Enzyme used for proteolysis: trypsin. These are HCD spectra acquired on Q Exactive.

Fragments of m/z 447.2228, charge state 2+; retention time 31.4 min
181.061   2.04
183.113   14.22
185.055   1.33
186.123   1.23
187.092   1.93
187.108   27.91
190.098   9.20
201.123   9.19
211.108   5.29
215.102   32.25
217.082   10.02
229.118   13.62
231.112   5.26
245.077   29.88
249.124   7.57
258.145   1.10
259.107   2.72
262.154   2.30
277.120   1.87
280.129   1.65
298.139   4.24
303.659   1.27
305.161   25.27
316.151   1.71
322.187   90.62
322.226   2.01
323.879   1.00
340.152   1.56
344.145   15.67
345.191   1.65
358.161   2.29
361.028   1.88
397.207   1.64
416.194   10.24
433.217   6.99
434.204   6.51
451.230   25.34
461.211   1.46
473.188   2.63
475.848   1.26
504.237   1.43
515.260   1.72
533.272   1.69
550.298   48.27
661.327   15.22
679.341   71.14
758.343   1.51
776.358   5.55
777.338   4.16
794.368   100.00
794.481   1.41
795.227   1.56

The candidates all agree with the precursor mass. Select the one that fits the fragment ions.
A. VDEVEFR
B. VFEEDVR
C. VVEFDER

A, that is, VDEVEFR. Totals of matched b and y ions: 7 for A, 1 for B and 1 for C.

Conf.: confident, 99%
Peak annotations: 187.11 (a2), 201.12 (internal EV-CO), 211.11 (internal EV-H2O), 215.10 (b2), 217.08 (internal DE-CO), 229.12 (internal EV), 245.08 (internal DE), 249.12 (internal EF-CO), 259.11 (internal EF-H2O), 277.12 (internal EF), 305.16 (y2-NH3), 316.15 (a3), 322.19 (y2), 340.15 (internal EVE-H2O), 344.15 (b3), 358.16 (internal EVE), 433.22 (y3-H2O), 434.20 (y3-NH3), 451.23 (y3), 473.19 (internal DEVE), 533.27 (y4-NH3), 550.30 (y4), 661.33 (y5-H2O), 679.34 (y5), 776.36 (y6-H2O), 777.34 (y6-NH3), 794.37 (y6)